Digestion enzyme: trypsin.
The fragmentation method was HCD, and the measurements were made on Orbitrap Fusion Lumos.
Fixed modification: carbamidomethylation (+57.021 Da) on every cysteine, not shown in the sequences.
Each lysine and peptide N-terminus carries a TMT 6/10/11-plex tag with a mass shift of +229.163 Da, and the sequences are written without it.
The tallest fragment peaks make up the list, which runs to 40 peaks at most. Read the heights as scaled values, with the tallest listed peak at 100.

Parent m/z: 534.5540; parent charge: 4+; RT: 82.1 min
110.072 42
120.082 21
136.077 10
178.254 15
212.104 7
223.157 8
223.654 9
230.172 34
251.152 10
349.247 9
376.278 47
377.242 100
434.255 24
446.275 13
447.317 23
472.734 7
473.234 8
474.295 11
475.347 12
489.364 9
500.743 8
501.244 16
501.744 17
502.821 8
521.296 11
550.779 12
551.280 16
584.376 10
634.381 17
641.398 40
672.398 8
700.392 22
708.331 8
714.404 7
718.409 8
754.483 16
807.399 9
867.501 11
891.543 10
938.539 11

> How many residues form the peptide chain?
The peptide is 15 residues long.

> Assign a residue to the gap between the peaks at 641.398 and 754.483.
Gap: 113.085 | Match: leucine or isoleucine (L/I) | Residue mass: 113.084

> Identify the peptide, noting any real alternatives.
{"FPPEPNGYLHIGHAK": "99%"}

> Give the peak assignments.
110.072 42 imm H
120.082 21 imm F
136.077 10 imm Y
178.254 15 ?
212.104 7 internal PN
223.157 8 internal LH-28
223.654 9 ?
230.172 34 cleaved tag
251.152 10 internal LH
349.247 9 a(1)
376.278 47 y(1)
377.242 100 b(1)
434.255 24 ?
446.275 13 y(6)^2
447.317 23 y(2)
472.734 7 ?
473.234 8 ?
474.295 11 b(2)
475.347 12 ?
489.364 9 ?
500.743 8 ?
501.244 16 ?
501.744 17 ?
502.821 8 y(7)^2
521.296 11 ?
550.779 12 ?
551.280 16 ?
584.376 10 y(3)
634.381 17 ?
641.398 40 y(4)
672.398 8 a(4)
700.392 22 b(4)
708.331 8 ?
714.404 7 ?
718.409 8 y(11)^2
754.483 16 y(5)
807.399 9 ?
867.501 11 ?
891.543 10 y(6)
938.539 11 ?

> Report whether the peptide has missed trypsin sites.
None.

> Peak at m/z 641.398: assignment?
The signal at m/z 641.398 corresponds to y(4), namely the last 4 residues (GHAK), charge 1+.

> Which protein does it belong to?
Glutamine--tRNA ligase (glnS, B8G0E0), residues 31 to 45.